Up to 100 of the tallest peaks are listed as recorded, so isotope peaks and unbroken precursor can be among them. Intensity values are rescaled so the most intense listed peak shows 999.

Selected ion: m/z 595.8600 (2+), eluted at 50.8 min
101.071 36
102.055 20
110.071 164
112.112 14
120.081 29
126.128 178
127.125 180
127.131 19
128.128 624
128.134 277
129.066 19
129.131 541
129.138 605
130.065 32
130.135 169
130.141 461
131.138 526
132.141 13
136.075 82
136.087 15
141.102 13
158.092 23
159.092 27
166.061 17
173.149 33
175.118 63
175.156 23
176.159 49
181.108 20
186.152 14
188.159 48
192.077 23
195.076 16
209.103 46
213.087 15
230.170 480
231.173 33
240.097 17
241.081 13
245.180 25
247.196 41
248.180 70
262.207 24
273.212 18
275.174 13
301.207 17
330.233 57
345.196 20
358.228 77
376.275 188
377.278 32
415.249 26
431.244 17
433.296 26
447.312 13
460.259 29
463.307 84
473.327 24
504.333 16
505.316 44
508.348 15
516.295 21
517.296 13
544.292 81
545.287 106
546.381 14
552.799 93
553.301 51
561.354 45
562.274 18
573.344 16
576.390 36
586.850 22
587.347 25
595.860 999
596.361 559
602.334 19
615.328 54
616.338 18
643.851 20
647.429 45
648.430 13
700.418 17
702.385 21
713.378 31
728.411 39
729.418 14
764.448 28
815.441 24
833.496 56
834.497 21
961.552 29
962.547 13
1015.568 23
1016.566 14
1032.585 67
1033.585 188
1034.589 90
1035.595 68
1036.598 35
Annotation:
- 376.275: y1
- 463.307: y2
- 576.390: y3
- 647.429: y4
- 833.496: y6
- 358.228: b1
- 415.249: b2
- 544.292: b3
- 615.328: b4
- 728.411: b5
- 815.441: b6
- 330.233: a1
- 516.295: a3
- 700.418: a5
- 586.850: p-H2O 2+
- 587.347: p-NH3 2+
- 595.860: p 2+
- 101.071: imm Q
- 102.055: imm E
- 230.170: cleaved tag
- 126.128: reporter ion
- 127.125: reporter ion
- 127.131: reporter ion
- 128.128: reporter ion
- 128.134: reporter ion
- 129.131: reporter ion
- 129.138: reporter ion
- 130.135: reporter ion
- 130.141: reporter ion
- 131.138: reporter ion
- 132.141: reporter ion isotope
- 231.173: cleaved tag isotope
- 377.278: y1 isotope
- 517.296: a3 isotope
- 596.361: p 2+ isotope
- 648.430: y4 isotope
- 729.418: b5 isotope
- 834.497: y6 isotope
Interpretation: [TMT6plex]-QGEALSK[TMT6plex] - high
Modified residues: a TMT 6/10/11-plex tag on the N-terminus and a TMT 6/10/11-plex tag on K7
Chemical formula: C46[13C]8H93N11[15N]2O16
Calculated monoisotopic mass: 1189.7072 Da
Share of listed intensity explained: 75%
Backbone bonds with an ion: 6 of 6
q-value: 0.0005
Observed mass: 1189.705 Da

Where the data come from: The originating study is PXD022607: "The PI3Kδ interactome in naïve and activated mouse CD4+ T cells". Taxon: Mus musculus. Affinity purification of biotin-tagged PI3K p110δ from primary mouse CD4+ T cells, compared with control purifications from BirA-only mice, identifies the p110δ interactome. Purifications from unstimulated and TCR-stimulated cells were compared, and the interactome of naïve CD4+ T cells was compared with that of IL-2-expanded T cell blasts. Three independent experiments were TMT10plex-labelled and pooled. Conditions of this sample: material: CD4+ T cell blasts; extract: streptavidin affinity purification; mixed: p110δ-AviTag vs control pull-down, unstimulated vs TCR-stimulated. Protein cleavage by trypsin. Instrument used: Q Exactive Plus. Fragmentation used: HCD.